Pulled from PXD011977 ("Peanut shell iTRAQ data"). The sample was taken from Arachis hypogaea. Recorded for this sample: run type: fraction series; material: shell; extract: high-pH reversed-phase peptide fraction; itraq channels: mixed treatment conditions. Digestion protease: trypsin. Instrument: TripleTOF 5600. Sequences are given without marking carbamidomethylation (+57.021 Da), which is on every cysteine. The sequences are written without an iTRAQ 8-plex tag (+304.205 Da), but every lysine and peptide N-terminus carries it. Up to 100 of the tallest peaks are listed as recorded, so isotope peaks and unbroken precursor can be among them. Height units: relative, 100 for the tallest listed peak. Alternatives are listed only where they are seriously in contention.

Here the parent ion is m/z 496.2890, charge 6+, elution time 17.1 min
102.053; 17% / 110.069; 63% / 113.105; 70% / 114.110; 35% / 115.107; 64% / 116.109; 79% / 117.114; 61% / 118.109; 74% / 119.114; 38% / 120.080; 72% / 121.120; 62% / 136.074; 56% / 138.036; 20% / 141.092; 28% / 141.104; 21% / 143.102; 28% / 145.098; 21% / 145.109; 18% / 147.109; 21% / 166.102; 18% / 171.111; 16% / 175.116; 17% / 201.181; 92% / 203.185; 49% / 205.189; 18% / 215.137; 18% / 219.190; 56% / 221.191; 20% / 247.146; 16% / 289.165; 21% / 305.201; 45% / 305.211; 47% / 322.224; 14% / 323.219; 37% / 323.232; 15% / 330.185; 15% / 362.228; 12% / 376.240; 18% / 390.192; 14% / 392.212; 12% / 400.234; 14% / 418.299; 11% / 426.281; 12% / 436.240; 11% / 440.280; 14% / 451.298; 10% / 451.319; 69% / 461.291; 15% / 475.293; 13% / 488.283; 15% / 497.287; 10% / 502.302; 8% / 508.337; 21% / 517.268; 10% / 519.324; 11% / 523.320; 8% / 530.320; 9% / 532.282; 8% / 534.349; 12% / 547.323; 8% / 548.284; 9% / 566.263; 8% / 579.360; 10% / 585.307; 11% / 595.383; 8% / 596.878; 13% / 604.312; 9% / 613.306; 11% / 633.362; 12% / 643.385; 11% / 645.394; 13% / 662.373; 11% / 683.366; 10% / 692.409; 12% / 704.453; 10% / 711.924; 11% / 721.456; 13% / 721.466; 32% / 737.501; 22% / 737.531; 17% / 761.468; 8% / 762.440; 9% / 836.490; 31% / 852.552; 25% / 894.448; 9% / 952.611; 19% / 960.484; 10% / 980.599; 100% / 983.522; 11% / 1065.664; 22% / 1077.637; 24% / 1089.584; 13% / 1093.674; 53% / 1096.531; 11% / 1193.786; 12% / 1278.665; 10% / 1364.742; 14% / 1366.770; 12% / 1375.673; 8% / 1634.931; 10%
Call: KNEIVFTAPTGEEINNRK
Posterior probability: 99%
Competing matches: none found
Elemental formula: C110[13C]21H218N35[15N]3O39
Precursor mass error: +1.5 ppm
Intensity explained: 37%
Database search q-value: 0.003
Source protein: MBD domain-containing protein (Ahy_A01g001226, A0A445EME7)
Protein positions: 39-56
Protein's organism: Arachis hypogaea
Precursor neutral mass: 2971.690 Da
Residues whose order the peaks leave open: K1-N2, F6-P9, T10-E12, E13-N15, N16-R17
Fragment annotation: 451.319 y(1); 721.466 y(3); 1077.637 y(6); 1364.742 y(9); 426.281 b(2)²⁺; 980.599 b(3); 1093.674 b(4); 596.878 b(5)²⁺; 530.320 y(6)-H2O²⁺; 711.924 b(7)-H2O²⁺; 952.611 a(3); 305.211 cleaved tag; 113.105 tag reporter; 114.110 tag reporter; 115.107 tag reporter; 116.109 tag reporter; 117.114 tag reporter; 118.109 tag reporter; 119.114 tag reporter; 121.120 tag reporter